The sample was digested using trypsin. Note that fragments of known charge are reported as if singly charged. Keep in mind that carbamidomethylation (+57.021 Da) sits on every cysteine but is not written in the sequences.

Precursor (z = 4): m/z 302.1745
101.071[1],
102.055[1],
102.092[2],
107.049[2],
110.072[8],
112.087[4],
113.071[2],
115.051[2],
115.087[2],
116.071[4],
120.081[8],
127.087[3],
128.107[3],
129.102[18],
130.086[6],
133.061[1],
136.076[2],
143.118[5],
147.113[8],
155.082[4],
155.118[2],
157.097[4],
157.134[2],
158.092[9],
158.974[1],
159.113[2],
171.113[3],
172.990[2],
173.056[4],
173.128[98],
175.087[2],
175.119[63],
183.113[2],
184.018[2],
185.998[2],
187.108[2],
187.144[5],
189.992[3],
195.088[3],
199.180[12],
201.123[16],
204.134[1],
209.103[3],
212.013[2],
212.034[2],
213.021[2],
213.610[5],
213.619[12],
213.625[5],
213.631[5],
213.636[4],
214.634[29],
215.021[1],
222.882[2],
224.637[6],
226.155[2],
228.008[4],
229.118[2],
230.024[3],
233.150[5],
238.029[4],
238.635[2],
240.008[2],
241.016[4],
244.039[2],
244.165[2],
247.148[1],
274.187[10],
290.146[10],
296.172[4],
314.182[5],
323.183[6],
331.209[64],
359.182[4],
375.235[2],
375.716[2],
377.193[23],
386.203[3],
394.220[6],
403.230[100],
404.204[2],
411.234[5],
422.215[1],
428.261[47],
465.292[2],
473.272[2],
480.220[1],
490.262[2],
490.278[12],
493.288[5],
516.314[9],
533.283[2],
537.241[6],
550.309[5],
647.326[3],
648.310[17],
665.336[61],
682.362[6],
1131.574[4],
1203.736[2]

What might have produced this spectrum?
{"KGHAVGDIPGVR": 0.99}

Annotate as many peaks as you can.
* 331.209 = y(3)
* 175.119 = y(1)
* 665.336 = b(7)
* 428.261 = y(4)
* 214.634 = y(4)(2+)
* 377.193 = b(4)-NH3
* 129.102 = VG-CO internal
* 648.310 = b(7)-NH3
* 201.123 = DI-CO internal
* 274.187 = y(2)
* 158.092 = y(1)-NH3
* 110.072 = immonium H
* 394.220 = b(4)
* 323.183 = b(3)
* 493.288 = b(5)
* 314.182 = y(3)-NH3
* 550.309 = b(6)
* 411.234 = y(4)-NH3
* 143.118 = AV-CO internal
* 112.087 = immonium R-NH3
* 173.056 = GD internal
* 155.082 = PG internal
* 157.097 = VG internal
* 195.088 = GH internal
* 127.087 = PG-CO internal
* 171.113 = AV internal
* 647.326 = b(7)-H2O
* 209.103 = HA internal
* 533.283 = b(6)-NH3
* 238.635 = b(5)-NH3(2+)
* 229.118 = DI internal
* 465.292 = a(5)
* 247.148 = b(5)(2+)